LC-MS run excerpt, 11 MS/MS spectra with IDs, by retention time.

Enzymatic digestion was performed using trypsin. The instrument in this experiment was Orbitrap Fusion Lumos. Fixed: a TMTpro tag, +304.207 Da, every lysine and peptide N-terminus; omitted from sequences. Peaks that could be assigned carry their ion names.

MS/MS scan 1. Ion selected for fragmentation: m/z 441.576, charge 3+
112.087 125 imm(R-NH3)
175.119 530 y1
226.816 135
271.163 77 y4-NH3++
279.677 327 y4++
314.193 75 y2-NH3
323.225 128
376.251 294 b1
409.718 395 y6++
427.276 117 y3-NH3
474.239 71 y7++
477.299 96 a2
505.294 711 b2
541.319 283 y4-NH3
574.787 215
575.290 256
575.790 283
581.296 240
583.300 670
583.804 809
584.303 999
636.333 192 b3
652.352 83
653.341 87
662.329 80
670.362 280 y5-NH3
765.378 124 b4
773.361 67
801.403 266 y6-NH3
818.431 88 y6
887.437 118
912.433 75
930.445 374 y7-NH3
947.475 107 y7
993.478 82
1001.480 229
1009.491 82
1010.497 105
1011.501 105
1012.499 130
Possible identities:
#1 AEMENLRR - very high, 99%
Elemental formula: C48[13C]7H96N16[15N]2O17S | Share of listed intensity explained: 48% | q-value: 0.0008 | Order taken from the database: N5-R7

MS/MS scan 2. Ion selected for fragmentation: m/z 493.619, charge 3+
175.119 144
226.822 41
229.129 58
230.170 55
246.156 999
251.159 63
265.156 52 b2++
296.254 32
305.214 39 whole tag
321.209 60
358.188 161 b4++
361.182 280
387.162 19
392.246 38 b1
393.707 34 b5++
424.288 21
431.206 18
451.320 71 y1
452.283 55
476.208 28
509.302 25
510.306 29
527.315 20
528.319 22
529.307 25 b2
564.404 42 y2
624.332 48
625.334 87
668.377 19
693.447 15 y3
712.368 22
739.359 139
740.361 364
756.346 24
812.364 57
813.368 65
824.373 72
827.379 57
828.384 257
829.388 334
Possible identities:
#1 SHADAELK - high, 90%
Elemental formula: C52[13C]14H109N13[15N]4O20 | Share of listed intensity explained: 12% | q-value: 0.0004 | Order taken from the database: A3-D4

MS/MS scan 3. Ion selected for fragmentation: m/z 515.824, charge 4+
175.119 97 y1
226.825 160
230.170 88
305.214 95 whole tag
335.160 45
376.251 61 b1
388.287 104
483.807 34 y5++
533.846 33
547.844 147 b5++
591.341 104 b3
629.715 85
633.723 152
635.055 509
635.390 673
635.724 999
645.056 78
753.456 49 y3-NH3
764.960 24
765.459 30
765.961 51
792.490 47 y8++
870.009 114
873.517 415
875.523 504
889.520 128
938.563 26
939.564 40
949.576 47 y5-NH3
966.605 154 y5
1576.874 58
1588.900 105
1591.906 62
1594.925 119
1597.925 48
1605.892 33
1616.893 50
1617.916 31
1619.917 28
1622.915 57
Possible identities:
#1 ATNAKPVYKR - high, 90%
Elemental formula: C75[13C]21H161N19[15N]6O23 | Share of listed intensity explained: 15% | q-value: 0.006 | Order taken from the database: A4-K5, P6-K9

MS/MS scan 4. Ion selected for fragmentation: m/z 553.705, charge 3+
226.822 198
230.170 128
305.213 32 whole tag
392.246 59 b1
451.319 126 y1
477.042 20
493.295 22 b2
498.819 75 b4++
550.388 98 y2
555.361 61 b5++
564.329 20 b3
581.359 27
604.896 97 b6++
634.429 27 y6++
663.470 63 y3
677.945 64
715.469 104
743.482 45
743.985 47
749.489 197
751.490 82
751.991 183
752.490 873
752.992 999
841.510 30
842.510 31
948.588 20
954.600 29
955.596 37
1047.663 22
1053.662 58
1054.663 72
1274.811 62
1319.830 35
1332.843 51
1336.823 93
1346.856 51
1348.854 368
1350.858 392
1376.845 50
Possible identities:
#1 STAKLVK - high, 90%
Elemental formula: C57[13C]21H138N12[15N]6O19 | Share of listed intensity explained: 13% | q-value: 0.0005 | Protein: Methyl-accepting transducer domain-containing protein (AZI87_14895, A0A161PPN9) | Order taken from the database: none

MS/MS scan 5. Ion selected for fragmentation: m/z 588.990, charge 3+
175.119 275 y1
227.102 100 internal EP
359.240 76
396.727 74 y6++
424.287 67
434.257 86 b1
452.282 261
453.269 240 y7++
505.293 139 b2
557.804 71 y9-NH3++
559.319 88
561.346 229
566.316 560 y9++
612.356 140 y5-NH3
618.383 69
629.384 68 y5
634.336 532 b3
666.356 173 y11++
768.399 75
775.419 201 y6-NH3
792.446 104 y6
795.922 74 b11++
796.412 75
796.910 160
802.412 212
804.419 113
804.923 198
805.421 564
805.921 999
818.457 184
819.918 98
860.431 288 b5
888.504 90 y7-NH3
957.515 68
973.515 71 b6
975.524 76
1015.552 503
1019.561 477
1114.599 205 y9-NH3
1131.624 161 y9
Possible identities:
#1 EAEPEIYNAIRR - very high, 99%
Elemental formula: C71[13C]7H126N20[15N]2O24 | Share of listed intensity explained: 44% | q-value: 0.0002 | Order taken from the database: P4-E5, N8-R11

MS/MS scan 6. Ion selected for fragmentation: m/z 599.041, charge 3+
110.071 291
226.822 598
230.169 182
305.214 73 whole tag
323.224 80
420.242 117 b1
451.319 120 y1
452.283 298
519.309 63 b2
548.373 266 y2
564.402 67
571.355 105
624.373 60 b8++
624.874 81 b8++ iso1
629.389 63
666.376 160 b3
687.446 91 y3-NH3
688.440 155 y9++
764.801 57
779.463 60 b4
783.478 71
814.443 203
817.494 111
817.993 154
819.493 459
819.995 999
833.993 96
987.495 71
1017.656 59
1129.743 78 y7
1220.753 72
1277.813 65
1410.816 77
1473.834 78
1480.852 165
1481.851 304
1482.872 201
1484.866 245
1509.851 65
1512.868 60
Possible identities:
#1 DVFLAQIRPK - very high, 99%
Elemental formula: C71[13C]14H141N17[15N]4O20 | Share of listed intensity explained: 20% | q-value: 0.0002 | Order taken from the database: A5-R8

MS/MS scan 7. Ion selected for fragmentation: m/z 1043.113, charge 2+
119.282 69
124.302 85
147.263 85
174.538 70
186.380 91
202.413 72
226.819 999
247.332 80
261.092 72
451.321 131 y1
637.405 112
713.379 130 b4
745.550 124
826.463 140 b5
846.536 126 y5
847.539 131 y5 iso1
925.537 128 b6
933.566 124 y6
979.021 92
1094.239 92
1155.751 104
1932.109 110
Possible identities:
#1 STGYLVGGISPLGQK - high, 90%
Elemental formula: C82[13C]14H159N19[15N]4O27 | Share of listed intensity explained: 29% | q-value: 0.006 | Order taken from the database: S1-Y4, G7-I9, P11-Q14

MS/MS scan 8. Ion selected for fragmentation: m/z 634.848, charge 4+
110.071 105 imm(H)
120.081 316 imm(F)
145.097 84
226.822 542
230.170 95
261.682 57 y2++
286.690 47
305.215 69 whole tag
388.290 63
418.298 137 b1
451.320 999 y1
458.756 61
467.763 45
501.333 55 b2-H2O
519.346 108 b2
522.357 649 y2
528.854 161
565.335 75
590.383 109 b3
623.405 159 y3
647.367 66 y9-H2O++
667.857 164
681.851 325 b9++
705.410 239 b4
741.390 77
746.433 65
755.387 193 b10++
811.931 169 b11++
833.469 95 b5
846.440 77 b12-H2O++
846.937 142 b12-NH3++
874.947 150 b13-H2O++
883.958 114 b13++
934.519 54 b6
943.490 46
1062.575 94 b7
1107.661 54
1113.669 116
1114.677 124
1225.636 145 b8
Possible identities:
#1 LTADQTQYHFLSGFTAK - very high, 99%
Elemental formula: C104[13C]14H180N24[15N]4O33 | Share of listed intensity explained: 72% | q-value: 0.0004 | Order taken from the database: S12-G13

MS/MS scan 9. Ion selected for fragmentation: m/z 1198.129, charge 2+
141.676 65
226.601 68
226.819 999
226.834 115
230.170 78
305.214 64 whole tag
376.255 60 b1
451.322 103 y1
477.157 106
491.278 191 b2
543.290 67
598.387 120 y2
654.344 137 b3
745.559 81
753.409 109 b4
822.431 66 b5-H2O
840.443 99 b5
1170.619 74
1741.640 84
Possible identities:
#1 ADYVSITDDEALEAFK - high, 90%
Elemental formula: C95[13C]14H169N19[15N]4O36 | Share of listed intensity explained: 35% | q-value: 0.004 | Order taken from the database: I6-A14

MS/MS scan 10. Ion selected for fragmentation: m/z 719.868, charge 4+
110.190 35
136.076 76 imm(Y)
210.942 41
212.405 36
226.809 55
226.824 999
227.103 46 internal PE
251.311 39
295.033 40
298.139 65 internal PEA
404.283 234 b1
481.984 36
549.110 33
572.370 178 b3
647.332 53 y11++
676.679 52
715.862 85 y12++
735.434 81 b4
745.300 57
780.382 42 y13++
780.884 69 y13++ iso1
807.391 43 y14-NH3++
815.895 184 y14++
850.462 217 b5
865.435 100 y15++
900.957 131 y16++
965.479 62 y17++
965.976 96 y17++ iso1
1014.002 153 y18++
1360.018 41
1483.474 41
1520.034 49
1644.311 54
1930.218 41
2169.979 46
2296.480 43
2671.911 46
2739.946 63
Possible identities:
#1 VPAYDPEAVAEHAIGMMMTLNRR - very high, 99%
Elemental formula: C118[13C]7H203N33[15N]2O36S3 | Share of listed intensity explained: 51% | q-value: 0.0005 | Order taken from the database: P2-A3, A13-R23

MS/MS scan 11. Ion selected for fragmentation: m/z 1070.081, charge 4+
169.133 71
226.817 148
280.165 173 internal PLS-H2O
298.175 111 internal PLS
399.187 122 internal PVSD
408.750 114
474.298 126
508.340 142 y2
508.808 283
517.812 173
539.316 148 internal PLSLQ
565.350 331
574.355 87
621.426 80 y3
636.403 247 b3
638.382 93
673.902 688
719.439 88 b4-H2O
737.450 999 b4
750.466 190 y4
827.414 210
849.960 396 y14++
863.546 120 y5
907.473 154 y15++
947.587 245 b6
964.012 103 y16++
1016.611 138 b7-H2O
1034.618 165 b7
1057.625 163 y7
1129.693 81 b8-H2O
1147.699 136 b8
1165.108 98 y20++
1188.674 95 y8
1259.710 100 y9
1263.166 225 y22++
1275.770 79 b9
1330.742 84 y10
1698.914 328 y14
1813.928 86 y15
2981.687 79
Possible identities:
#1 AFITPLSLQAVSGYPVSDSLLDPAAEAAMGHIELGK - very high, 99%
Elemental formula: C181[13C]14H312N42[15N]4O58S | Share of listed intensity explained: 68% | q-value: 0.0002 | Order taken from the database: A1-I3, P5-L6, A10-Y14, P15-V16, S17-L20, P23-E26, G30-H31, G35-K36